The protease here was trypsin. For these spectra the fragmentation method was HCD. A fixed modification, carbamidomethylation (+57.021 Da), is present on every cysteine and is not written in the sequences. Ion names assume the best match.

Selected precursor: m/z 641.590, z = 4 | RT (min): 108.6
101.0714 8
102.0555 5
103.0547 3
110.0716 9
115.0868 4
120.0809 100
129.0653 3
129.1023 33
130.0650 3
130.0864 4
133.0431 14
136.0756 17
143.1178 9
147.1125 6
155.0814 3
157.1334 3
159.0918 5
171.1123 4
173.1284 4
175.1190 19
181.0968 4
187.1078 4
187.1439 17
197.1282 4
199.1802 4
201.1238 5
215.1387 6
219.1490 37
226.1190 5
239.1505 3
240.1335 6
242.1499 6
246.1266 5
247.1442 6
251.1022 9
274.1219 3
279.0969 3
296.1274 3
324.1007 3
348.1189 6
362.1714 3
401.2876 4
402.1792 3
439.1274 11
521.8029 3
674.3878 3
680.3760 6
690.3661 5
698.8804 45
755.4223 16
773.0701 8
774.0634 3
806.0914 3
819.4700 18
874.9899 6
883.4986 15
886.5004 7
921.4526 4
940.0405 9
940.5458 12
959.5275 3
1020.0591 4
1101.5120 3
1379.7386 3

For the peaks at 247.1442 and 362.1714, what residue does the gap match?
The spacing of 115.0272 matches aspartate (D), whose residue mass is 115.0269.

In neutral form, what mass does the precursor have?
2562.331 Da, the result of (m/z minus 1.00728) times 4.

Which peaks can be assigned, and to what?
120.0809,imm(F)
698.8804,y12 2+
219.1490,a2
175.1190,y1
819.4700,y14 2+
136.0756,imm(Y)
755.4223,y13 2+
883.4986,y15 2+
133.0431,imm(C(cam))
940.5458,y16 2+ isotope
439.1274,internal DYC
940.0405,y16 2+
251.1022,internal DY-CO
773.0701,y19 3+
101.0714,imm(Q)
886.5004,y8
680.3760,y17 3+
247.1442,b2
874.9899,y15-NH3 2+
242.1499,internal LQ
102.0555,imm(E)
246.1266,internal CL-CO
226.1190,internal PQ
690.3661,y12-NH3 2+
1020.0591,y17 2+
401.2876,y3
279.0969,internal DY
521.8029,y9 2+
324.1007,internal YC
362.1714,b3
806.0914,y20 3+
1379.7386,y12-NH3
274.1219,internal CL
402.1792,internal CLQ

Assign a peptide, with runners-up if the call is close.
FVDYCLQKIPQERPTSAELLR (confidence 0.99)